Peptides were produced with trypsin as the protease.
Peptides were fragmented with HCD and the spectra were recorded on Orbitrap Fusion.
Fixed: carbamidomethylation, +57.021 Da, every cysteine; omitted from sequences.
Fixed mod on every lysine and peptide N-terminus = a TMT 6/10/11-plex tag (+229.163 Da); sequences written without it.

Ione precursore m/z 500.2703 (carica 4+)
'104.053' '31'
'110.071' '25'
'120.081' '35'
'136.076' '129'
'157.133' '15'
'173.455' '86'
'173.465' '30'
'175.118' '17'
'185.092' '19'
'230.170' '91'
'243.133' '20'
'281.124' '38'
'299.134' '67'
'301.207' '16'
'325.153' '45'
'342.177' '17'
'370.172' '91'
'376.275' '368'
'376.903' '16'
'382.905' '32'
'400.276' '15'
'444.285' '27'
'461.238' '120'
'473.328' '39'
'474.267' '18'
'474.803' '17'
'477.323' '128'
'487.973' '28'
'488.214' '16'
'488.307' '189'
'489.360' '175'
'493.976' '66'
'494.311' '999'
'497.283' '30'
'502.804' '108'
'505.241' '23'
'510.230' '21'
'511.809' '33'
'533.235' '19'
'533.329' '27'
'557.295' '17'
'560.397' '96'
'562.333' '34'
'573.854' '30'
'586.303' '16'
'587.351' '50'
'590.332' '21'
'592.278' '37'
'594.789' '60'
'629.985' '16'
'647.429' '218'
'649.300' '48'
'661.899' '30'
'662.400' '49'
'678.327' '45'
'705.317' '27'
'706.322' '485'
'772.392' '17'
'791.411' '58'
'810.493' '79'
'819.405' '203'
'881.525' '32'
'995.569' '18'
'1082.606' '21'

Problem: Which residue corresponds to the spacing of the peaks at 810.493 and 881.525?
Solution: The residue matching the gap of 71.032 is alanine (A), residue mass 71.037.

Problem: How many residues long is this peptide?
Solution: Residues: 15.

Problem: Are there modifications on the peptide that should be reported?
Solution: The answer is no.

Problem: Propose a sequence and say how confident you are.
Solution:
1. ACMGGLPSNAYSAIK: high, 99%

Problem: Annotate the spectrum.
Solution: 104.053 = imm(M), 136.076 = imm(Y), 185.092 = internal PS, 230.170 = cleaved tag, 281.124 = internal PSN-H2O, 299.134 = internal PSN, 301.207 = b_1, 370.172 = internal PSNA, 376.275 = y_1, 461.238 = b_2, 489.360 = y_2, 533.235 = internal PSNAY, 560.397 = y_3, 590.332 = y_9++, 592.278 = b_3, 647.429 = y_4, 649.300 = b_4, 678.327 = a_5, 706.322 = b_5, 791.411 = a_6, 810.493 = y_5, 819.405 = b_6, 881.525 = y_6, 995.569 = y_7, 1082.606 = y_8